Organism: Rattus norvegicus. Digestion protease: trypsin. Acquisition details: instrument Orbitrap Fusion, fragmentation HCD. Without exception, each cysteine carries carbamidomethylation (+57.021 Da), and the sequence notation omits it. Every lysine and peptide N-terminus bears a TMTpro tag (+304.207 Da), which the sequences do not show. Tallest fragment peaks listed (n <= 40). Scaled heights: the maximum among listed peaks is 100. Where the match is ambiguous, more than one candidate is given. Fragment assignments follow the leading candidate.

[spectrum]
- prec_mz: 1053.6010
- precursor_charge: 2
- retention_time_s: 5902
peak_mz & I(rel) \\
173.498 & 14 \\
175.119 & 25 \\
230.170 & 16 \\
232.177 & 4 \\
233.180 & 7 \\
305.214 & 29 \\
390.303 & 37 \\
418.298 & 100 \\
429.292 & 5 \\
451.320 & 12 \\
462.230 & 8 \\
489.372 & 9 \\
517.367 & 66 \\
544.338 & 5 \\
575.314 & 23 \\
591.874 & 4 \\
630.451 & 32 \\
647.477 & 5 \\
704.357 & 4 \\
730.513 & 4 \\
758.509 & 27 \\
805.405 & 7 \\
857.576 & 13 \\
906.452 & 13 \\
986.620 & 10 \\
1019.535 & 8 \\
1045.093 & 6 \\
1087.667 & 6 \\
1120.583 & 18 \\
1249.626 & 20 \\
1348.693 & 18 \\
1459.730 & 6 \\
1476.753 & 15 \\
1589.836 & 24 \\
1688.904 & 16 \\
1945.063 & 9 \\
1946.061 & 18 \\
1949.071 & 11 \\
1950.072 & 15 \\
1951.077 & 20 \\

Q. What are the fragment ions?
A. 175.119 y1, 462.230 y4, 575.314 y5, 704.357 y6, 805.405 y7, 906.452 y8, 1019.535 y9, 1120.583 y10, 1249.626 y11, 1348.693 y12, 1476.753 y13, 1589.836 y14, 1688.904 y15, 418.298 b1, 517.367 b2, 630.451 b3, 758.509 b4, 857.576 b5, 986.620 b6, 1087.667 b7, 1459.730 y13-NH3, 390.303 a1, 489.372 a2, 730.513 a4, 1045.093 precursor-NH3++, 305.214 tag ion

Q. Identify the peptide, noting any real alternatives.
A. LVLQVETLTTELSAER (confidence 0.99)

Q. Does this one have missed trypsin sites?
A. No.